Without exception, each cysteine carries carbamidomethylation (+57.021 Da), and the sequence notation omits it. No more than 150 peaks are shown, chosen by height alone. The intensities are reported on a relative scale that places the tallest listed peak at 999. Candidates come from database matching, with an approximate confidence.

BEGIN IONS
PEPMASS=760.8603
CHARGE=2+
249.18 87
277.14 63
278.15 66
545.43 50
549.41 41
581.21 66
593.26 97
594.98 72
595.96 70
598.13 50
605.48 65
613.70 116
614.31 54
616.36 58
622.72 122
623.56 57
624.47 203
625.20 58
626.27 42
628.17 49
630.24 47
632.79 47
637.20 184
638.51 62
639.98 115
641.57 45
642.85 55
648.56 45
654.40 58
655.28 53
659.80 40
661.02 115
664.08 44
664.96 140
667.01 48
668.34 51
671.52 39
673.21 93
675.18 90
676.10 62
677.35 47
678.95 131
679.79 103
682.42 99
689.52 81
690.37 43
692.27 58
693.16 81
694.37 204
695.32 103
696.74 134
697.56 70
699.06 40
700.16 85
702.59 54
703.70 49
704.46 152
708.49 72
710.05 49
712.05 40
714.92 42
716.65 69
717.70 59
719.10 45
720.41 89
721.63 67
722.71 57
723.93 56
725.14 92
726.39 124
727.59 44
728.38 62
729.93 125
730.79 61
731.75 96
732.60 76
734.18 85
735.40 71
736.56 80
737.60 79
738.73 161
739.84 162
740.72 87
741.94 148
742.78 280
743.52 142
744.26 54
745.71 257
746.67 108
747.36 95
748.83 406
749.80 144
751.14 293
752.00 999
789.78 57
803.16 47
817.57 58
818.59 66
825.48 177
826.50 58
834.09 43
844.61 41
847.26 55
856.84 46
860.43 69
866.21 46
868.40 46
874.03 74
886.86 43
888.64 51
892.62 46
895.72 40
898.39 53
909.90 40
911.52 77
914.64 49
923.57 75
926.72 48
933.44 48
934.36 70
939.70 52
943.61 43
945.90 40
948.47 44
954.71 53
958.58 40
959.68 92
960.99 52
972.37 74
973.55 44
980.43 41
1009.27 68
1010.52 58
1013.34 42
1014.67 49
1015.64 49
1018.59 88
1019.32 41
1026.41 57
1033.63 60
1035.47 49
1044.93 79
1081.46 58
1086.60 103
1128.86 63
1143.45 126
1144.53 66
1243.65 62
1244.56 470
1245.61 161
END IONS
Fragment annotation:
m/z 249.18: a(2)
m/z 277.14: b(2)
m/z 278.15: y(2)
m/z 549.41: b(5)
m/z 593.26: y(5)
m/z 694.37: y(6)
m/z 695.32: y(6) isotope
m/z 704.46: y(12) 2+
m/z 752.00: precursor-H2O 2+
m/z 825.48: y(7)
m/z 826.50: y(7) isotope
m/z 1086.60: y(9)
m/z 1143.45: y(10)
m/z 1144.53: y(10) isotope
m/z 1243.65: b(11)
m/z 1244.56: y(11)
m/z 1245.61: y(11) isotope
Peptide matches:
1) IYTGNFMTSLDMK [99%]
Share of listed intensity explained: 23% | Protein's organism: Ceratopteris richardii | Neutral mass: 1519.706 Da | Residues whose order the peaks leave open: S9-D11, M12-K13

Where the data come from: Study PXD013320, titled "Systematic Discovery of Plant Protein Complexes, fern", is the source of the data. This one is from Ceratopteris richardii. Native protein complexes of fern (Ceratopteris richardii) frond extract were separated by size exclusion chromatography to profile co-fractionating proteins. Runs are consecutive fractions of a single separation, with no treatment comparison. The sample: run type: fraction series; material: frond extract; extract: native extract, size exclusion chromatography. Proteins were subjected to digestion with trypsin. Spectra were acquired on Orbitrap Fusion. Fragment masses are of low resolution, good to about 0.5 m/z.